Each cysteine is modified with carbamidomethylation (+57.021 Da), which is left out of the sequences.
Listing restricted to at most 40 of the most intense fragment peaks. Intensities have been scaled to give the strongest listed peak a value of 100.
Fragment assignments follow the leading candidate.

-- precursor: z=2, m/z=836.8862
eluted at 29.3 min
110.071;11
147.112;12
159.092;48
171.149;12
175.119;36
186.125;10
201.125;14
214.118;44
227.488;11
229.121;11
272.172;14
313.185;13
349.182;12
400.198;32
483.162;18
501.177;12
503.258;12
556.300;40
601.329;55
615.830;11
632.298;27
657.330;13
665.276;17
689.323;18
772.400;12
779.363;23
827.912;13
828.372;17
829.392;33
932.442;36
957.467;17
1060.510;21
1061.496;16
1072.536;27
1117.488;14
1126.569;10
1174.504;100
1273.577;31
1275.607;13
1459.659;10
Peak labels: y1 +R at 175.12, y4 +PHF at 556.30, y7 +GSE at 829.39, y8 +Q at 957.47, y10 +GC at 1174.50, y11 +V at 1273.58, y12 +W at 1459.66, b2 +VN at 214.12, b3 +W at 400.20, b10 at 1117.49, a2 at 186.13, prec-NH3++ at 828.37, immonium H at 110.07, immonium W at 159.09
Rank 1: VNWVGCQGSEPHFR - 99%
Calculated mass: 1671.7576 Da
Error: +0.1 ppm
Explained intensity: 50%
Bond coverage: 7 of 13
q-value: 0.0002
From protein: Sulfhydryl oxidase (QSOX1, F1MM32)
Protein's organism: Bos taurus
Precursor neutral mass: 1671.758 Da
Residues the ladder does not order: V1-N2, G5-C6, G8-E10, P11-F13

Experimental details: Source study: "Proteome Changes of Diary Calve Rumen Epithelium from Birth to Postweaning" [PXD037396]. Taxonomy: Bos taurus. Recorded for this sample: strain: Holstein; material: rumen epithelium. Protein cleavage by trypsin. Instrument used: Q Exactive HF. Fragmentation used: HCD.